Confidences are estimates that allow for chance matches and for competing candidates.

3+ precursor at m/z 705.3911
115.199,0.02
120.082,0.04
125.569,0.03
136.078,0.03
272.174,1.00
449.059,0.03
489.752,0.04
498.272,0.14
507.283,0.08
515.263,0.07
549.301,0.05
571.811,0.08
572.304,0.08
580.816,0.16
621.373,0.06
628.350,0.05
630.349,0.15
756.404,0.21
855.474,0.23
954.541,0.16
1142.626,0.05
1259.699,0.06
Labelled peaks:
272.174 y2+ +PR
515.263 y4+ +QD
628.350 y5+ +L
756.404 y6+ +Q
855.474 y7+ +V
954.541 y8+ +V
621.373 b5+
507.283 b8++ +YQT
580.816 b9++ +F
1259.699 b10+ +V
630.349 b10++
498.272 b8-H2O++
1142.626 b9-H2O+
571.811 b9-H2O++
572.304 b9-NH3++
120.082 imm(F)
136.078 imm(Y)
ID: KEIHLYQTFVVQLQDPR - near certain, 99%
PTMs: none
Molecular formula: C97H152N26O27
Calculated mass: 2113.1320 Da
Precursor error: +9.2 ppm
Matched intensity: 94%
Protein match: Cytokine receptor common subunit gamma (IL2RG, P31785)
Protein's organism: Homo sapiens
Precursor neutral mass: 2113.151 Da

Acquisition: Sampled organism(s): Homo sapiens. Protease used: trypsin. Note that fragmentation was by HCD.